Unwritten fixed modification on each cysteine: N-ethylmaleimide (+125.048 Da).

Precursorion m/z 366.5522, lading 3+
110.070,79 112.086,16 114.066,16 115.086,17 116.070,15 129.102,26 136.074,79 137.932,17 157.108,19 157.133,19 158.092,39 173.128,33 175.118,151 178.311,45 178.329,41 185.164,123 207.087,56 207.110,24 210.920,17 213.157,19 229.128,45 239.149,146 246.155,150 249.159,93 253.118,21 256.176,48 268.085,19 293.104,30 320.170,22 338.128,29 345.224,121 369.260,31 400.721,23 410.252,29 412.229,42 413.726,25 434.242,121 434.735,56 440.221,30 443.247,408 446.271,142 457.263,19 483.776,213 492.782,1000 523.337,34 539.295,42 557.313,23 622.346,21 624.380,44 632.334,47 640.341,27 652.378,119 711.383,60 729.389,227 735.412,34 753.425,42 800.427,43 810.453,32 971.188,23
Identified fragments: R-17 immonium (112.086); y1-18 (157.108); y1-17 (158.092); y1 (175.118); a2 (185.164); b2 (213.157); y2-17 (229.128); y2 (246.155); int. VR (256.176); y3 (345.224); b3 (369.260); int. VRPG (410.252); y8-18^2 (434.242); y8-17^2 (434.735); y8^2 (443.247); y4 (446.271); y9-18^2 (483.776); y9^2 (492.782); b5 (523.337); a6 (624.380); y6 (632.334); b6 (652.378); y7-18 (711.383); y7 (729.389); b7-18 (735.412); b7 (753.425)
Match: LVRPGETVAR, very high, 99%
Modified residues: none; Monoisotopic mass: 1096.6353 Da; Share of listed intensity explained: 74%; Observed mass: 1096.635 Da; Cleavage: one end was not made by the enzyme; Order taken from the database: none

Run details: Species listed for the study: Yarrowia lipolytica and Rhodotorula toruloides. Proteins were subjected to digestion with trypsin. These are HCD spectra.